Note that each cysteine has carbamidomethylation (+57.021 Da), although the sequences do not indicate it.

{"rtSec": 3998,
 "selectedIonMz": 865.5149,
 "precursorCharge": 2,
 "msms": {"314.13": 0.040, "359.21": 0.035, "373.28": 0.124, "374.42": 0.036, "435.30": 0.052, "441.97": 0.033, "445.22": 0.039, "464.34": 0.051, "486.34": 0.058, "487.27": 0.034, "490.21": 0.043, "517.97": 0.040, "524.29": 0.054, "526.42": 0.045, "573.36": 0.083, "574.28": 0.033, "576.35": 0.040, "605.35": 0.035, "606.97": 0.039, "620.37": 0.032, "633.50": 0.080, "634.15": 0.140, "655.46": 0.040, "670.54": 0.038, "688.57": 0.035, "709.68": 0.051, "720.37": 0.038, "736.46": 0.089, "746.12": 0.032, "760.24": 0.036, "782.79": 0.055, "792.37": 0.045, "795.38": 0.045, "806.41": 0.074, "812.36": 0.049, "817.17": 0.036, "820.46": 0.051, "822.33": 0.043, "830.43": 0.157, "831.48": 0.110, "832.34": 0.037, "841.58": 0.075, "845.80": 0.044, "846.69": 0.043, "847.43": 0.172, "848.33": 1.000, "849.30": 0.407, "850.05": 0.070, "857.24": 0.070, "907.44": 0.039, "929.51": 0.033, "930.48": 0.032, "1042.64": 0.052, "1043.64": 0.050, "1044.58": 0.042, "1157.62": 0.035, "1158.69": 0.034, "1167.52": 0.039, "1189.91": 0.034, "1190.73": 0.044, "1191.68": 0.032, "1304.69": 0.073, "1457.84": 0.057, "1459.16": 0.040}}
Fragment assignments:
y3 373.28
y4 486.34
y5 573.36
y8 929.51
y9 1042.64
b3 314.13
b6 688.57
b10 1157.62
b5-NH3 524.29
b6-H2O 670.54
y3 isotope 374.42
y5 isotope 574.28
Call: ISIINFLDQLSLVVR (confidence 0.90)
PTMs: none | Precursor mass error: +0.8 ppm | Share of listed intensity explained: 13% | Backbone bonds with an ion: 6 of 14 | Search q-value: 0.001

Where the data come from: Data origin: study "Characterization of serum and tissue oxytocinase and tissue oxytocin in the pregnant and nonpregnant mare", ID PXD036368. The sample was prepared from Equus caballus. Enzyme: trypsin. Instrument | Orbitrap Fusion. Fragment tolerance: 0.5 m/z.